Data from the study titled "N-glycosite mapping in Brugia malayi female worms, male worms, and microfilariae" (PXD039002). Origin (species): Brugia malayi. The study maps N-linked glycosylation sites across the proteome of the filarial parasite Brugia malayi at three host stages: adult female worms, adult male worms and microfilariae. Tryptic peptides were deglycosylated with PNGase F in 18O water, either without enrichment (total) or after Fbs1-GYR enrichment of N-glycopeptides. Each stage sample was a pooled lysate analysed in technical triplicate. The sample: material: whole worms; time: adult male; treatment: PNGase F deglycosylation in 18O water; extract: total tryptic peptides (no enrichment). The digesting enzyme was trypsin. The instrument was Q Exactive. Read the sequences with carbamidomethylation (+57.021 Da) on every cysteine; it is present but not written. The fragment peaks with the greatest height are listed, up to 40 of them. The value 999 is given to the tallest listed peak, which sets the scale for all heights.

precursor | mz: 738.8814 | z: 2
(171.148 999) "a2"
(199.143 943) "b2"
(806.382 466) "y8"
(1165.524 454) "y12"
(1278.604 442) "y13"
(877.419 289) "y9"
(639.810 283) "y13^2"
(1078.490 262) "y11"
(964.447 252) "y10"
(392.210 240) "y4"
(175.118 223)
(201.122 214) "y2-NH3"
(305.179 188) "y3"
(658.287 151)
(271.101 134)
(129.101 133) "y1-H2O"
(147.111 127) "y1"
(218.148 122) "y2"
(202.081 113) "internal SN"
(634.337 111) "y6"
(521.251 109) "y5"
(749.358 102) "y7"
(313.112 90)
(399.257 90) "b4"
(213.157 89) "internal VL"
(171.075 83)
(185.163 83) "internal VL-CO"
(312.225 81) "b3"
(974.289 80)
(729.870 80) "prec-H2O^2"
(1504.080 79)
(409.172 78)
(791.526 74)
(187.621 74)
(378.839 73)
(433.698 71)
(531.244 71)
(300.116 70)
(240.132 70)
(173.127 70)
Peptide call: VVLSNSAGDLESSAK, probability 0.99
Modifications: none
Formula: C61H105N17O25
Precursor error: +1.0 ppm
Share of listed intensity explained: 81%
Cleavages seen: 13 of 14
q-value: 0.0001
Stretches of unproven order: none